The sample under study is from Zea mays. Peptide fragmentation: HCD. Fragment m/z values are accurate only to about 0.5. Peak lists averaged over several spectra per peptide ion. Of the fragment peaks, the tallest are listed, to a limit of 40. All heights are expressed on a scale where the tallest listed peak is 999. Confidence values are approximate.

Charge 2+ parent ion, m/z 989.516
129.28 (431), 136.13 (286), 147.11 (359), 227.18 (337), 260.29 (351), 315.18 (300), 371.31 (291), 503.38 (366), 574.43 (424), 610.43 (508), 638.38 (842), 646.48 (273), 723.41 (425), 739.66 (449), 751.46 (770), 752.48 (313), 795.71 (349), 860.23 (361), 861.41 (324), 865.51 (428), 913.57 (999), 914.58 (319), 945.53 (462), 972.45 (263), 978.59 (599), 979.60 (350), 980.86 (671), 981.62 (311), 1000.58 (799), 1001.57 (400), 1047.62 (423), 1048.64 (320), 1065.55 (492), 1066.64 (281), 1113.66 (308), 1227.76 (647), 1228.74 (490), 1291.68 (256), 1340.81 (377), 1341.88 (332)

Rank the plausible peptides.
SGINEHLNLSPEIANEIK (99%)

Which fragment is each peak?
129.28 = y1-H2O+, 147.11 = y1+, 260.29 = y2+, 371.31 = y3-H2O+, 503.38 = y4+, 574.43 = y5+, 638.38 = b6+, 646.48 = b12++, 723.41 = a7+, 739.66 = y13++, 751.46 = b7+, 752.48 = b7+ isotope, 795.71 = b15++, 860.23 = b16++, 865.51 = b8+, 913.57 = y8+, 914.58 = y8+ isotope, 978.59 = b9+, 979.60 = b9+ isotope, 980.86 = parent-H2O++, 1000.58 = y9+, 1001.57 = y9+ isotope, 1047.62 = b10-H2O+, 1048.64 = b10-H2O+ isotope, 1065.55 = b10+, 1066.64 = b10+ isotope, 1113.66 = y10+, 1227.76 = y11+, 1228.74 = y11+ isotope, 1291.68 = b12+, 1340.81 = y12+, 1341.88 = y12+ isotope

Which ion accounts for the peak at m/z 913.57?
Peak at m/z 913.57, assigned y8+: the last 8 residues (PEIANEIK), charge 1+.

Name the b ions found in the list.
b6, b7, b8, b9, b10, b12, b15 and b16.

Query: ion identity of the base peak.
Peak m/z 913.57 -> y8+: the last 8 residues (PEIANEIK), charge 1+.